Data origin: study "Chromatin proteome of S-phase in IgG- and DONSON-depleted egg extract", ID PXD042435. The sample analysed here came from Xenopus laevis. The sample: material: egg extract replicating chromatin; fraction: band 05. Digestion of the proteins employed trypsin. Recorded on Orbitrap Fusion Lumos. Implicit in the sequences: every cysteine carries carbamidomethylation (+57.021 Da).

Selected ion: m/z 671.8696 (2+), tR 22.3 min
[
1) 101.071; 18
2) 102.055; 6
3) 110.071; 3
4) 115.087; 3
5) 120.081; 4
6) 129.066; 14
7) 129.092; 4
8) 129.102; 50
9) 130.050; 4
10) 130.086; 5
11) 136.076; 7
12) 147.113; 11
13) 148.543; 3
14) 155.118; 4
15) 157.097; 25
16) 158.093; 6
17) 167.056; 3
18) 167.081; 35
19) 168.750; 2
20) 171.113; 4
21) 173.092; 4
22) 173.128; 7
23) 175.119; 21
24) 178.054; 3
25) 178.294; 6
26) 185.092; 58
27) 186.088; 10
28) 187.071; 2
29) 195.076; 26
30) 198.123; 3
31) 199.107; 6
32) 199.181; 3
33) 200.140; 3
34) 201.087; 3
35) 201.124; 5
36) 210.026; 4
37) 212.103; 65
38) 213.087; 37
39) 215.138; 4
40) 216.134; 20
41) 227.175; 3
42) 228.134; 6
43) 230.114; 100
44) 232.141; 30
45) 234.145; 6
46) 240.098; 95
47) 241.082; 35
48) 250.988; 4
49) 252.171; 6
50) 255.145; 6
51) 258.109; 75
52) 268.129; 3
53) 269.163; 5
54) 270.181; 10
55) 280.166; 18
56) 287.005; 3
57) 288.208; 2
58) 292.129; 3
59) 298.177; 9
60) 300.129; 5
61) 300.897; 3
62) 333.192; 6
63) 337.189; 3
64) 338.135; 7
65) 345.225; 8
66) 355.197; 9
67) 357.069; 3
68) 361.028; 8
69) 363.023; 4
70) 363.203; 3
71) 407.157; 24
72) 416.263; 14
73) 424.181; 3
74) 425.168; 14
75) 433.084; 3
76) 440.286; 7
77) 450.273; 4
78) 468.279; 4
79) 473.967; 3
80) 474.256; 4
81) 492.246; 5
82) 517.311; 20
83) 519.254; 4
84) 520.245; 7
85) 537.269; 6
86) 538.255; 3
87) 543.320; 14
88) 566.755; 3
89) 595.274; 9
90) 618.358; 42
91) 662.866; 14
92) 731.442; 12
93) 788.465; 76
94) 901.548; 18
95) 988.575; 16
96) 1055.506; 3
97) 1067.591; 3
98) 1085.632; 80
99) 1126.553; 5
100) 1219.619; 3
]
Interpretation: QEPSLGLTTAIGR
Estimated probability: 0.99
PTMs: none | Elemental formula: C57H99N17O20 | Monoisotopic mass: 1341.7252 Da | Share of listed intensity explained: 66% | Backbone bonds with an ion: 11 of 12 | Observed mass: 1341.725 Da | Order not shown by the fragments: Q1-E2
Ions assigned: 101.071 = a1; 102.055 = Imm-E; 157.097 = internal PS-CO; 158.093 = y1-NH3; 167.081 = internal PS-H2O; 171.113 = internal LG; 173.092 = internal TA; 173.128 = internal SL-CO; 175.119 = y1; 185.092 = internal PS; 201.124 = internal SL; 215.138 = internal LT; 230.114 = a2; 232.141 = y2; 240.098 = b2-H2O; 241.082 = b2-NH3; 258.109 = b2; 280.166 = internal PSL-H2O; 298.177 = internal PSL; 338.135 = b3-NH3; 345.225 = y3; 355.197 = internal PSLG; 416.263 = y4; 424.181 = b4-H2O; 425.168 = b4-NH3; 468.279 = internal PSLGL; 517.311 = y5; 537.269 = b5-H2O; 538.255 = b5-NH3; 543.320 = y11++; 595.274 = b6-NH3; 618.358 = y6; 662.866 = parent-H2O++; 731.442 = y7; 788.465 = y8; 901.548 = y9; 988.575 = y10; 1085.632 = y11